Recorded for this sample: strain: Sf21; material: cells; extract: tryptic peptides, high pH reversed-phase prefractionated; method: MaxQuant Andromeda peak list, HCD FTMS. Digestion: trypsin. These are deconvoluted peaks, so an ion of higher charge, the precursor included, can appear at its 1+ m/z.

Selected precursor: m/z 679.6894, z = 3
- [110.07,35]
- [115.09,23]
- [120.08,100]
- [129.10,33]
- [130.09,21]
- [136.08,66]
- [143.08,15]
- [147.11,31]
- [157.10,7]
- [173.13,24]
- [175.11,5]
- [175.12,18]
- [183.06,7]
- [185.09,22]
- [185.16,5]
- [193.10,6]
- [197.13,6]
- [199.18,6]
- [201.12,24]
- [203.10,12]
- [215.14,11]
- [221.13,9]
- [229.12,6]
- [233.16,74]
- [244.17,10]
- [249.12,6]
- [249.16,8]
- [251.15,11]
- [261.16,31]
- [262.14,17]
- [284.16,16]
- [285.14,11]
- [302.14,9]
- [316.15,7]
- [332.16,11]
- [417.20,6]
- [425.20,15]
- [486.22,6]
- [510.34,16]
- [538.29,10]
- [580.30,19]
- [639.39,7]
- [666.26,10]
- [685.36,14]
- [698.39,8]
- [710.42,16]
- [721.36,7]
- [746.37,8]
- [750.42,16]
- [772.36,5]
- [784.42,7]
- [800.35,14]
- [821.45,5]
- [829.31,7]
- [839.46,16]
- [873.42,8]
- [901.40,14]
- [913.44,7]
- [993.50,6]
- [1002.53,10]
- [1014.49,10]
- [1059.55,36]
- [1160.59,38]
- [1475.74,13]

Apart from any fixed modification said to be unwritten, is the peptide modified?
No reportable modification.

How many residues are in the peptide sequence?
18 amino acid residues.

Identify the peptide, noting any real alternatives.
IFTTVSDITGYEAEHLLK (secure, 99%)

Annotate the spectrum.
m/z 120.08: F immonium
m/z 233.16: a2
m/z 136.08: Y immonium
m/z 1160.59: y10
m/z 1059.55: y9
m/z 110.07: H immonium
m/z 129.10: y1-H2O
m/z 147.11: y1
m/z 261.16: b2
m/z 173.13: int(TV-CO)
m/z 201.12: int(TV)
m/z 185.09: int(TT-H2O)
m/z 130.09: y1-NH3
m/z 510.34: y4
m/z 839.46: y7
m/z 710.42: y6
m/z 1475.74: y13
m/z 203.10: int(TT)
m/z 251.15: int(HL)
m/z 215.14: int(IT)
m/z 1002.53: y8
m/z 221.13: int(FT-CO)
m/z 302.14: int(VSD)
m/z 746.37: b7-H2O
m/z 316.15: int(SDI)
m/z 639.39: y5
m/z 229.12: int(DI)
m/z 197.13: int(IT-H2O)
m/z 417.20: int(SDIT)
m/z 249.12: int(FT)
m/z 175.11: int(TT-CO)
m/z 821.45: y7-H2O

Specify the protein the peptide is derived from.
Glycogen [starch] synthase (LOC118280302, A0A9R0F125, Spodoptera frugiperda), residues 266 to 283 (shared; other genes: 3).

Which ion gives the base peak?
m/z 120.08 is F immonium: the immonium ion of phenylalanine.

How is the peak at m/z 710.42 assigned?
m/z 710.42 is labelled y6, which refers to the last 6 residues (AEHLLK), charge 1+.

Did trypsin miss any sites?
None present.